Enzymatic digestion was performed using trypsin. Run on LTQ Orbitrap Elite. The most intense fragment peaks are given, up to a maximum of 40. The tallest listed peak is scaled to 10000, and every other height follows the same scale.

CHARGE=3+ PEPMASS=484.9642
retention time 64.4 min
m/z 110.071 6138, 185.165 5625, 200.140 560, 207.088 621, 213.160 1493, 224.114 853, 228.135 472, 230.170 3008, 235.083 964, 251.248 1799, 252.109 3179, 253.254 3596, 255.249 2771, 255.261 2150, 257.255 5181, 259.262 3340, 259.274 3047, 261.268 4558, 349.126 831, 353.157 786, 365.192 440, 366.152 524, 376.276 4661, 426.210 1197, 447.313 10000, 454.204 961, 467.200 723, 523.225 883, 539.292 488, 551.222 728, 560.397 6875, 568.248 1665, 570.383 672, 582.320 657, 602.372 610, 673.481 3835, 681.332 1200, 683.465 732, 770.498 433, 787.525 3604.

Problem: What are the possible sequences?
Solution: VLTTNHNIIAK(+229.16)
Confidence in the match: 99%

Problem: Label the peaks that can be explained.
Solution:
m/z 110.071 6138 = immonium H, 185.165 5625 = a2+, 200.140 560 = internal NI-CO, 207.088 621 = none, 213.160 1493 = b2+, 224.114 853 = internal NH-CO, 228.135 472 = internal NI, 230.170 3008 = tag ion, 235.083 964 = none, 251.248 1799 = none, 252.109 3179 = internal NH, 253.254 3596 = none, 255.249 2771 = none, 255.261 2150 = none, 257.255 5181 = none, 259.262 3340 = none, 259.274 3047 = none, 261.268 4558 = none, 349.126 831 = none, 353.157 786 = internal TNH, 365.192 440 = internal HNI, 366.152 524 = internal NHN, 376.276 4661 = y1+, 426.210 1197 = none, 447.313 10000 = y2+, 454.204 961 = internal TTNH, 467.200 723 = internal TNHN, 523.225 883 = none, 539.292 488 = none, 551.222 728 = none, 560.397 6875 = y3+, 568.248 1665 = none, 570.383 672 = none, 582.320 657 = none, 602.372 610 = none, 673.481 3835 = y4+, 681.332 1200 = none, 683.465 732 = none, 770.498 433 = y5-NH3+, 787.525 3604 = y5+.

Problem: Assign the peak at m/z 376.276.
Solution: The signal at m/z 376.276 is annotated y1+: the last residue (K), charge 1+.

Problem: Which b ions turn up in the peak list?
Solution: b2.

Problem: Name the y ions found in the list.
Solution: y1, y2, y3, y4 and y5.

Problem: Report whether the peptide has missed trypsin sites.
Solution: Missed cleavages: none.